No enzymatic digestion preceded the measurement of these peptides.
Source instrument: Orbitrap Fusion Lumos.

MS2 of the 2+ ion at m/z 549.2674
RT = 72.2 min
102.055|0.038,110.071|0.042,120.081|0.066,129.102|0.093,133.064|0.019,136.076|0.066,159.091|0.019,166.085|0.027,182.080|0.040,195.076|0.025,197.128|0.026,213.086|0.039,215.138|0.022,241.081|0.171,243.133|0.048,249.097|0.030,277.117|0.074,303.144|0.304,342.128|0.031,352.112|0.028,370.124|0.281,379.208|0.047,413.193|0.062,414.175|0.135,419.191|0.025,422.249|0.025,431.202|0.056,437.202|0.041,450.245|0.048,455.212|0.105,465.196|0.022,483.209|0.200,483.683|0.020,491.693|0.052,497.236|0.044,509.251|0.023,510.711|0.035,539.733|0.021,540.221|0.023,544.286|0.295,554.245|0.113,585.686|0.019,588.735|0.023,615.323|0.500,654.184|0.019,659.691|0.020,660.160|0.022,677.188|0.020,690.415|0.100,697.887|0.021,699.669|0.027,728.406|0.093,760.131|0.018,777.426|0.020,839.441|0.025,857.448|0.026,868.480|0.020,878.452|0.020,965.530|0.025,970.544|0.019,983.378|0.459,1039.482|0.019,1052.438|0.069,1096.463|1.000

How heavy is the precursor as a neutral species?
Computed: 1096.520 Da. Method: (m/z − 1.00728) × 2.

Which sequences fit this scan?
[Gln->pyro-Glu]-QEELALQHF
Match confidence: high

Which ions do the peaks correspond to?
{"102.055": "immonium E", "110.071": "immonium H", "120.081": "immonium F", "166.085": "y(1)", "213.086": "a(2)", "215.138": "internal EL-CO", "241.081": "b(2)", "243.133": "internal EL", "303.144": "y(2)", "342.128": "a(3)", "352.112": "b(3)-H2O", "370.124": "b(3)", "379.208": "internal LQH", "413.193": "y(3)-H2O", "414.175": "y(3)-NH3", "431.202": "y(3)", "450.245": "internal ALQH", "455.212": "a(4)", "465.196": "b(4)-H2O", "483.209": "b(4)", "544.286": "y(4)", "554.245": "b(5)", "615.323": "y(5)", "728.406": "y(6)", "839.441": "y(7)-H2O", "857.448": "y(7)"}

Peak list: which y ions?
y1, y2, y3, y4, y5, y6 and y7.

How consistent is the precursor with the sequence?
Compared with the calculated m/z (549.2667), the error amounts to +1.2 ppm.

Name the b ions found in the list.
b2, b3, b4 and b5.